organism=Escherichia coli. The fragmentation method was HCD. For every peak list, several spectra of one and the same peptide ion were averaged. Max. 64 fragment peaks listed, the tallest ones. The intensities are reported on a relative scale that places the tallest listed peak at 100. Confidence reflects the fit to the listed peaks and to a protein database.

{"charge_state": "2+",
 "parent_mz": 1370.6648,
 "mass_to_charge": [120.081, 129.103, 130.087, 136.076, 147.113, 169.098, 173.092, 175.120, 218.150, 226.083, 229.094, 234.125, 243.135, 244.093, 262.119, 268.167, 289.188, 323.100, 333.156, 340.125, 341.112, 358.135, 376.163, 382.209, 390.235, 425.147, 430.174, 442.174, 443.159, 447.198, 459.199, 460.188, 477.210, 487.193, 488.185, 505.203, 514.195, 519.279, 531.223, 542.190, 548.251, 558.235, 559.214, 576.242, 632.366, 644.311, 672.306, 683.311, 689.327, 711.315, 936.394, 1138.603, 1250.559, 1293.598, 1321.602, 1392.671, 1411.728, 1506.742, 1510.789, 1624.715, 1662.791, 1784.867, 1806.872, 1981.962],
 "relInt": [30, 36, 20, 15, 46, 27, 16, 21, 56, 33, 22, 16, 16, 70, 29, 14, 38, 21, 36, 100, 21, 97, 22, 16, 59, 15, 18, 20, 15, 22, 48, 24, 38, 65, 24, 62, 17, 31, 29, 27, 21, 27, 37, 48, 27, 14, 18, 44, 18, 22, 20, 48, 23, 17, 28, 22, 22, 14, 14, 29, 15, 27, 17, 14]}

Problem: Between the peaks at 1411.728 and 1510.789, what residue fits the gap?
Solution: gap=99.061; residue=valine (V); residue mass=99.068

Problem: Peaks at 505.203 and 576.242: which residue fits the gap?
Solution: The gap is 71.039, which matches alanine (A), residue mass 71.037.

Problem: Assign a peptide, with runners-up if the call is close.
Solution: ENNFALPAVNC[Carbamidomethyl]VGTDSINAVLETAAK and a sodium ion in place of a proton (+21.982 Da), position not fixed by the fragments, very strong, 99%

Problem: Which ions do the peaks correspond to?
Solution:
mz,ion
147.113,y_1
218.150,y_2
289.188,y_3
390.235,y_4
519.279,y_5
632.366,y_6
1411.728,y_14
1510.789,y_15
1784.867,y_17
244.093,b_2
358.135,b_3
505.203,b_4
576.242,b_5
689.327,b_6
1624.715,b_15
129.103,y_1-18
130.087,y_1-17
226.083,b_2-18
340.125,b_3-18
341.112,b_3-17
487.193,b_4-18
488.185,b_4-17
558.235,b_5-18
559.214,b_5-17
672.306,b_6-17
477.210,a_4
548.251,a_5
169.098,int PA
173.092,int TA
229.094,int NN
234.125,int NF-28
243.135,int LE
262.119,int NF
268.167,int PAV
333.156,int NFA
376.163,int NNF
382.209,int PAVN
447.198,int NNFA
120.081,immonium F

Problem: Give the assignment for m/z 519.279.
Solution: m/z 519.279: y_5, the last 5 residues (ETAAK), charge 1+.